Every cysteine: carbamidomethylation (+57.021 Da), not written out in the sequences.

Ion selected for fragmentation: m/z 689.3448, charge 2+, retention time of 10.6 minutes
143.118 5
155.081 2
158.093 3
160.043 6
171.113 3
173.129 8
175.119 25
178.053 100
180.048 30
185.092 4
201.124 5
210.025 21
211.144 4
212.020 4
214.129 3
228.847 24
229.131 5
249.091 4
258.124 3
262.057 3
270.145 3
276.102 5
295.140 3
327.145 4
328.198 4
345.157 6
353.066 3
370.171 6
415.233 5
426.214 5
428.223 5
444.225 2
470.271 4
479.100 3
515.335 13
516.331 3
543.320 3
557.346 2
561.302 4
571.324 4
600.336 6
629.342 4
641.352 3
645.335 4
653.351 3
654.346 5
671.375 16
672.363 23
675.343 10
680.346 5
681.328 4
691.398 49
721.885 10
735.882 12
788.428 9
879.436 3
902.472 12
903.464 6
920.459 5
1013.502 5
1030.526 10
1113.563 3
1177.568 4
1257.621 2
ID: VTM[Oxidation]QNLNDRLAS
Estimated probability: 0.90
Elemental formula: C55H96N18O21S; Error: +2.3 ppm; Intensity explained: 13%; Bonds covered: 6 of 11; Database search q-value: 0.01; Measured neutral mass: 1376.675 Da; Specificity: one end was not made by the enzyme
Interpreted peaks: 173.129 (a2); 201.124 (b2); 561.302 (y5); 675.343 (y6); 680.346 (precursor-H2O++); 788.428 (y7); 902.472 (y8); 1013.502 (y9-NH3); 1030.526 (y9); 1113.563 (y10-CH4SO); 1177.568 (y10)

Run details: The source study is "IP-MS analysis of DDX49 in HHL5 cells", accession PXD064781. Derived from Homo sapiens. The study looks for proteins that bind the RNA helicase DDX49 in a cell model of fatty liver disease. Human hepatocyte HHL5 cells overexpressing Flag-tagged DDX49 were treated with oleic and palmitic acid for 24 hours, and DDX49 complexes were pulled down with anti-Flag beads and identified by LC-MS/MS. The sample: strain: HHL5; material: hepatocyte cell line cells; treatment: oleic acid/palmitic acid; time: 24 h; extract: anti-Flag immunoprecipitation, SDS-PAGE lane. Digestion of the proteins employed trypsin. Fragmentation was carried out by HCD, with Orbitrap Exploris 480 as the instrument.